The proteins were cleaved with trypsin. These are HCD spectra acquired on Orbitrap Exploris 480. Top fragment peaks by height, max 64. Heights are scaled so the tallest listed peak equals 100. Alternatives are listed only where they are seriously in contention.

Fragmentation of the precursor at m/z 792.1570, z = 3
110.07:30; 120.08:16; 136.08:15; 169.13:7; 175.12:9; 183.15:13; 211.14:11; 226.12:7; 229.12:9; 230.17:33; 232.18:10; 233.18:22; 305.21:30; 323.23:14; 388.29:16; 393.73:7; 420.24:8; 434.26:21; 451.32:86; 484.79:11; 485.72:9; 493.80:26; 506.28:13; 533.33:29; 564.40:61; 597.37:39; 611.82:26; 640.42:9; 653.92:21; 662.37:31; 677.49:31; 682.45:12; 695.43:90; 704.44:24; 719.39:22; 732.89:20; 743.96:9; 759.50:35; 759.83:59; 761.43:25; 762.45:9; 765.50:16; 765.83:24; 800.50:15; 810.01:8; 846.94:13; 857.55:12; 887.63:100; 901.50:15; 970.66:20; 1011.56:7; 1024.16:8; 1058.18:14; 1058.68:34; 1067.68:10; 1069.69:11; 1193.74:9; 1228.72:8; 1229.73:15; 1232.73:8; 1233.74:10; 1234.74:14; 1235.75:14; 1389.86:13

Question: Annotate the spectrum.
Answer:
ion	m/z
y_1 +K(+304.21)	451.32
y_2 +L	564.40
y_3 +I	677.49
y_5 +PL	887.63
b_1 +(+304.21)-E	434.26
b_2 +V	533.33
b_3 +E	662.37
b_4 +V	761.43
b_5 +K(+304.21)	1193.74
b_5²⁺	597.37
b_6²⁺ +L	653.92
y_6-H3PO4	970.66
b_7-H3PO4	1389.86
b_7-H3PO4²⁺	695.43
b_8-H3PO4²⁺	743.96
b_9-H3PO4²⁺	800.50
precursor-H3PO4³⁺	759.50
internal-PL-CO	183.15
internal-PL	211.14
internal-VE	229.12
intact tag	305.21
precursor-H3PO4³⁺+i	759.83

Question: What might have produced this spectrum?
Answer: (+304.21)-EVEVK(+304.21)LT(+79.97)PLILK(+304.21)
Match probability: 99%
Next best: nothing close

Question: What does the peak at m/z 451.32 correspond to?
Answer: m/z 451.32 is assigned as y_1, that is, the last residue (K), charge 1+.